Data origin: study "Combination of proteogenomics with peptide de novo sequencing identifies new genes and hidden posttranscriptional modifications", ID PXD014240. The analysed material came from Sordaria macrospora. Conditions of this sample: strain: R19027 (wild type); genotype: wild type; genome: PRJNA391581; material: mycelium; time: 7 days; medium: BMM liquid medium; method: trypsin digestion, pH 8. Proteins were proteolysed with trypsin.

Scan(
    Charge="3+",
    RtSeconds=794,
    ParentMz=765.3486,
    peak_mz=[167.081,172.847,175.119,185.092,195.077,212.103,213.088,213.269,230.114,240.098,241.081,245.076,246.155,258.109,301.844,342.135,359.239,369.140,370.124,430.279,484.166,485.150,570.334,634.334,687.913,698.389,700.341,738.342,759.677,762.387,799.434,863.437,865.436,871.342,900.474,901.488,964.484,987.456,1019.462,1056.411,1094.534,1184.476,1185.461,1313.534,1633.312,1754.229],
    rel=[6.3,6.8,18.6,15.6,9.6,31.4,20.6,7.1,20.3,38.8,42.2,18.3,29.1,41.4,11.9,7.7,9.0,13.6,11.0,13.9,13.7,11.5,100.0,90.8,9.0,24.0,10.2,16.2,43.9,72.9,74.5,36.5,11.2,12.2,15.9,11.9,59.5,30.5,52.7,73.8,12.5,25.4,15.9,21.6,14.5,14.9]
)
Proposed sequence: QEEDETRGQQETTQGM[+15.9949]ALAR
Confidence: 90%
PTMs: oxidation on M16 | Formula: C89H148N30O39S | Intensity explained: 67% | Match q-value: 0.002 | Protein: BTB domain-containing protein (SMACR_07310, A0A8S8ZHR1) | Residues: 240-259 | Observed mass: 2293.024 Da
Labelled peaks: y_1 at 175.119 | a_2 at 230.114 | b_2-H2O at 240.098 | b_2-NH3 at 241.081 | int. ED at 245.076 | y_2 at 246.155 | b_2 at 258.109 | y_3 at 359.239 | b_3-H2O at 369.140 | b_3-NH3 at 370.124 | y_4 at 430.279 | b_4-H2O at 484.166 | b_4-NH3 at 485.150 | y_6-CH4SO at 570.334 | y_6 at 634.334 | y_7-CH4SO at 698.389 | p-NH3³⁺ at 759.677 | y_7 at 762.387 | y_8 at 863.437 | b_7-NH3 at 871.342 | y_9 at 964.484 | b_9-NH3 at 1056.411 | b_10-NH3 at 1184.476 | b_11-NH3 at 1313.534